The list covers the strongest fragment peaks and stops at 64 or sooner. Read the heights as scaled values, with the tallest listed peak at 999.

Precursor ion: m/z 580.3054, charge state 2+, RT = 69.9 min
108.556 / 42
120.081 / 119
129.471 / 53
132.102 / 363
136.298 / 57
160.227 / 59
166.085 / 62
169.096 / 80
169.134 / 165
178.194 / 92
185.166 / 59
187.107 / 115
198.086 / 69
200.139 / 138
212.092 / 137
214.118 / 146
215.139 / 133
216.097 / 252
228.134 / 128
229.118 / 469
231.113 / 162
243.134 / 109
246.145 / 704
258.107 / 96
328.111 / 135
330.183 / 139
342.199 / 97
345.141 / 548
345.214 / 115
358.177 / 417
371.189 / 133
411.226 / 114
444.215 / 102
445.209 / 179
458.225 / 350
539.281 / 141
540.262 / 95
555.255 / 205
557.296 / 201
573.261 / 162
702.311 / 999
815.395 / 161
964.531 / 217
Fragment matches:
132.102,y1 +L
246.145,y2 +N
345.214,y3 +V
358.177,b3 +[Gln->pyro-Glu]-QFV
445.209,b4 +S
702.311,b6 +QE
815.395,b7 +L
228.134,y2-H2O
229.118,y2-NH3
555.255,b5-H2O
231.113,a2
330.183,a3
169.096,int. VS-H2O
187.107,int. VS
198.086,int. SQ-H2O
214.118,int. VN
215.139,int. EL-CO
216.097,int. SQ
243.134,int. EL
258.107,int. QE
345.141,int. SQE
458.225,int. SQEL
120.081,immonium F
Suggested sequence: [Gln->pyro-Glu]-QFVSQELVNL
Estimated confidence: very high
Molecular formula: C53H82N12O17; Precursor mass error: +3.6 ppm; Cleavages seen: 6 of 9; Source protein: Alpha/beta hydrolase domain-containing protein 17B (ABHD17B, Q5VST6); Residues the ladder does not order: Q1-V3, Q5-E6

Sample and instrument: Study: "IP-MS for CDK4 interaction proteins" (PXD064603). Derived from Homo sapiens. The sample: strain: HEK-293T; material: cells; genotype: Flag empty vector; treatment: anti-Flag immunoprecipitation; time: 48 h after transfection; extract: Flag M2-agarose pull-down, SDS-PAGE. The peptides result from digestion with trypsin. For these measurements the instrument was Orbitrap Fusion Lumos and fragmentation was done by HCD.